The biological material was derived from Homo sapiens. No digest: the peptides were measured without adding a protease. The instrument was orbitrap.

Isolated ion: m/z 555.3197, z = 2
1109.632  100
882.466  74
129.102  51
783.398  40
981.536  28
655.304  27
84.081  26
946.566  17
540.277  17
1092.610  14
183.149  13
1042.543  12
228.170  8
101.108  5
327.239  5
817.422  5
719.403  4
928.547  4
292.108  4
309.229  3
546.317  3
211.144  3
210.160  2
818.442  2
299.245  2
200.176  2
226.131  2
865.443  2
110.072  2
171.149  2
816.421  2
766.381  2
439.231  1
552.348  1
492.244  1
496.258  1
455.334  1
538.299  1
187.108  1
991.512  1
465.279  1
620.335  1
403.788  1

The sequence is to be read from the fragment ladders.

Precursor (2+) at m/z 555.3197: neutral mass 1108.625 Da.

The y series is read from the C-terminus and starts from water plus a proton (19.018):
y? 439.231: +420.213 = an unread stretch
y? 540.277: +101.046 = T
y? 655.304: +115.027 = D
y? 783.398: +128.094 = K
y? 882.466: +99.068 = V
y? 981.536: +99.070 = V
From the last y ion to the whole peptide (MH+): 128.10 = K

Start at 1.007 (a proton) and follow the b series from the N-terminus:
b2 228.170: +227.163 = tentatively K + V, order unknown
b3 327.239: +99.069 = V
b4 455.334: +128.095 = K

Result: KVVKDT[420.213 Da], incomplete where a mass is shown.

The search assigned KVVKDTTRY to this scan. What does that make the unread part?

420.213 Da is TRY, whose residues add up to 420.212.
The peptide's calculated mass is 1108.624 Da.

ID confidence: 99%
Matched peaks:
m/z 84.081: K-NH3 immonium
m/z 101.108: a1
m/z 200.176: a2
m/z 210.160: b2-H2O
m/z 211.144: b2-NH3
m/z 228.170: b2
m/z 299.245: a3
m/z 309.229: b3-H2O
m/z 327.239: b3
m/z 439.231: y3
m/z 455.334: b4
m/z 540.277: y4
m/z 546.317: prec-H2O++
m/z 552.348: b5-H2O
m/z 655.304: y5
m/z 783.398: y6
m/z 865.443: y7-NH3
m/z 882.466: y7
m/z 981.536: y8
m/z 1109.632: prec